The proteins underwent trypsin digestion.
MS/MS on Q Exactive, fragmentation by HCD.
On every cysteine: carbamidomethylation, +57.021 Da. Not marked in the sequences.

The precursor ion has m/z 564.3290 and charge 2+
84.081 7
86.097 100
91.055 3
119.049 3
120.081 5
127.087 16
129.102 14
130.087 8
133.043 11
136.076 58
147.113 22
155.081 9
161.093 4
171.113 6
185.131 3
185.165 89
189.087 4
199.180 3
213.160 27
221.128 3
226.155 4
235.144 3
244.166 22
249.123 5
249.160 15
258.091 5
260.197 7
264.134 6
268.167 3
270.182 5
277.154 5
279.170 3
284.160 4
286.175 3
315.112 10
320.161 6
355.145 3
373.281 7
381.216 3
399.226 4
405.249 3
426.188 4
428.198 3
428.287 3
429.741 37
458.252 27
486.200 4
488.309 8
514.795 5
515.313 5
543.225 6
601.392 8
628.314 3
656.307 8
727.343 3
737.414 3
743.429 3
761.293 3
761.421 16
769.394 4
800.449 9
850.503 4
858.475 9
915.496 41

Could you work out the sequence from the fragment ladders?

Neutral precursor mass: 1126.643 Da, from m/z 564.3290 at charge 2+.

Starting from water plus a proton (19.018), the y series reads from the C-terminus:
y1 147.113: +128.095 = K
y2 260.197: +113.084 = L/I
y3 373.281: +113.084 = L/I
y4 488.309: +115.028 = D
y5 601.392: +113.083 = L/I
y6 761.421: +160.029 = C(+57.02)
y7 858.475: +97.054 = P
y8 915.496: +57.021 = G
What remains between the final y ion and the whole peptide (MH+)? 212.15 = a gap, perhaps L/I + V

For the b series, read from the N-terminus and start from a proton (1.007):
b2 213.160: +212.153 = a gap, perhaps L/I + V
b3 270.182: +57.022 = G

That gives [212.153]GPCLDLLK; these steps do not settle the rest. Read L as L or I.

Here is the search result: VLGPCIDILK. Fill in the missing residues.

VL accounts for the 212.153 gap (calc. 212.152).
Whole peptide: calculated 1126.642 Da, measured 1126.643.

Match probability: 0.99
Ion assignments: 147.113 is y1 +K, 260.197 is y2 +L, 373.281 is y3 +I, 488.309 is y4 +D, 601.392 is y5 +I, 761.421 is y6 +C, 381.216 is y6²⁺, 858.475 is y7 +P, 429.741 is y7²⁺, 915.496 is y8 +G, 458.252 is y8²⁺, 514.795 is y9²⁺ +L, 213.160 is b2 +VL, 270.182 is b3 +G, 129.102 is y1-H2O, 130.087 is y1-NH3, 185.165 is a2, 127.087 is int(GP-CO), 155.081 is int(GP), 171.113 is int(LG), 258.091 is int(PC), 268.167 is int(LGP), 315.112 is int(GPC), 428.198 is int(LGPC), 486.200 is int(PCID), 84.081 is imm K-NH3, 86.097 is imm L/I, 133.043 is imm C(cam)
Probable co-eluting peptide: TSLPPCAYGDLSALPK, 3+, precursor 563.96. Ions: 189.087 is b2, 244.166 is y2, 399.226 is b4, 428.287 is y4, 656.307 is b6, 727.343 is b7, 743.429 is y7, 800.449 is y8